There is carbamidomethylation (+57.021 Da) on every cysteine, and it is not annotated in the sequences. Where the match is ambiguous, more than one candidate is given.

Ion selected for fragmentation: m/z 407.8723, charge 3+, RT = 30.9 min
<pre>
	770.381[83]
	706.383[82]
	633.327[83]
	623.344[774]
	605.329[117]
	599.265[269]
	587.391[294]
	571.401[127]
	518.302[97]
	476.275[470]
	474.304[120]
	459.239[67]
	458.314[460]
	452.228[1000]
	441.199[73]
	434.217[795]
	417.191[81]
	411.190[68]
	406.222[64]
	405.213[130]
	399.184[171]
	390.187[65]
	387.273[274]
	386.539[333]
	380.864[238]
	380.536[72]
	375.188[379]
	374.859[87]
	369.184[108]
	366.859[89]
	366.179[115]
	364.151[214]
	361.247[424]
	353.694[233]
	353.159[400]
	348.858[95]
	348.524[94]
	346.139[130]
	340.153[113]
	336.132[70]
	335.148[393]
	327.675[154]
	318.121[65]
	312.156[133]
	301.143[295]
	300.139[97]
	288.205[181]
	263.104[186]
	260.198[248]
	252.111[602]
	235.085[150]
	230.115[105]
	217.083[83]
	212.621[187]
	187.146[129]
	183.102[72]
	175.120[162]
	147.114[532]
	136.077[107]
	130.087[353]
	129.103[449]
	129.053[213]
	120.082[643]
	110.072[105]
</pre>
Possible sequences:
* NHTVM(+15.99)FDTLK (confidence 99%)
Modified residues: oxidation on M5
Chemical formula: C53H84N14O17S
Intensity explained: 62%
Source protein: Myotubularin-related protein 12 (MTMR12, Q9C0I1)
Residues: 200-209
Taxon: Homo sapiens
Precursor neutral mass: 1220.595 Da
Residues whose order the peaks leave open: N1-H2
Peak labels:
b4 452.23
b4-H2O 434.22
y5 623.34
imm. F 120.08
b2 252.11
y1 147.11
y4 476.28
y1-H2O 129.10
y3 361.25
b3 353.16
b3-H2O 335.15
y1-NH3 130.09
precursor-CH4SO+++ 386.54
b5 599.27
y2 260.20
internal-FDT 364.15
internal-FD 263.10
b2-NH3 235.09
internal-FDT-H2O 346.14
y5-H2O 605.33
imm. H 110.07
b5++ 300.14
internal-DT 217.08
y6 770.38
y6-CH4SO 706.38
b3-NH3 336.13

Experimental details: The biological source of the sample is Homo sapiens. The proteins had been digested by trypsin. Tandem mass spectra were obtained by HCD.